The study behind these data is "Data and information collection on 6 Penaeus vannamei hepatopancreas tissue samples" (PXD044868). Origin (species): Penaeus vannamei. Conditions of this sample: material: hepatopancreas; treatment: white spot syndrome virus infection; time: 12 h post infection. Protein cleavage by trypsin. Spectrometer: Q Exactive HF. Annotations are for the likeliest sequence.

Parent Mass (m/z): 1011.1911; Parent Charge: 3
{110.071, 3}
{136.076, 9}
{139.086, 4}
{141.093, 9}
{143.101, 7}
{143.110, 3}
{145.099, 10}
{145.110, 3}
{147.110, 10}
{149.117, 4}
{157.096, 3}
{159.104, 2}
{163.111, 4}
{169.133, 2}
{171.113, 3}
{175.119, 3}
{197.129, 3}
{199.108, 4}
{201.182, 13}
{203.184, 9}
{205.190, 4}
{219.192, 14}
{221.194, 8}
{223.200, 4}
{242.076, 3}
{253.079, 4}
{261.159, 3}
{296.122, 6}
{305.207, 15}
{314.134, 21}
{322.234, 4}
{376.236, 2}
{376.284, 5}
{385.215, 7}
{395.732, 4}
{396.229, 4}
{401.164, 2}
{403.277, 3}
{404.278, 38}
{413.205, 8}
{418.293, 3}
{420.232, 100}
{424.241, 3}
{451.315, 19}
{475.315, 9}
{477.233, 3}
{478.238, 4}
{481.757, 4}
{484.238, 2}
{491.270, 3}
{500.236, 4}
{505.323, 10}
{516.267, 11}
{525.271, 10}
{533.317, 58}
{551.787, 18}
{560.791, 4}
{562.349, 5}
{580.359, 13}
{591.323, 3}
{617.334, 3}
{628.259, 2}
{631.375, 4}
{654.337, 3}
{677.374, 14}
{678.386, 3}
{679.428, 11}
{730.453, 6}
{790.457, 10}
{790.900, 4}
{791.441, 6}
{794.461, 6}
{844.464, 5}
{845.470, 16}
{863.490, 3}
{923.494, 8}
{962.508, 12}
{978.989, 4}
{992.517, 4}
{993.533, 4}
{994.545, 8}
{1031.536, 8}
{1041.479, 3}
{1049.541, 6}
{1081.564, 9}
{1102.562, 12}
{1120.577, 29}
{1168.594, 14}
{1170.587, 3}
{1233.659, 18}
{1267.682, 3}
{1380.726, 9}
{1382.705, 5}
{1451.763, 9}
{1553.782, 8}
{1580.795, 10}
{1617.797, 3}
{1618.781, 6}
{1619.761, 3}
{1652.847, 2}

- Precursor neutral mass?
  3030.551 Da [(m/z − 1.00728) × 3].

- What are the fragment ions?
  296.12 (internal PTD-H2O) | 314.13 (internal PTD) | 376.28 (a1) | 401.16 (internal DLGD) | 404.28 (b1) | 413.21 (internal PTDV) | 451.32 (y1) | 475.32 (b2) | 500.24 (internal PTDVS) | 562.35 (b3) | 580.36 (y2) | 677.37 (b4) | 679.43 (y3) | 790.46 (b5) | 790.90 (y12^2) | 794.46 (y4) | 923.49 (y5) | 962.51 (b7) | 994.55 (y6) | 1031.54 (b8-H2O) | 1049.54 (b8) | 1081.56 (y7) | 1102.56 (b9-H2O) | 1120.58 (b9) | 1168.59 (y8) | 1233.66 (b10) | 1267.68 (y9) | 1380.73 (b11) | 1382.71 (y10) | 1451.76 (b12) | 1580.80 (y12)

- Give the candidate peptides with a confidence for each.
  [+304.2054]-VASDLGDSAIFAPTDVSSAEDVEK[+304.2054] - firm

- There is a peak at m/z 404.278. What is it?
  That's b1 at m/z 404.278, in other words the first residue (V), charge 1+.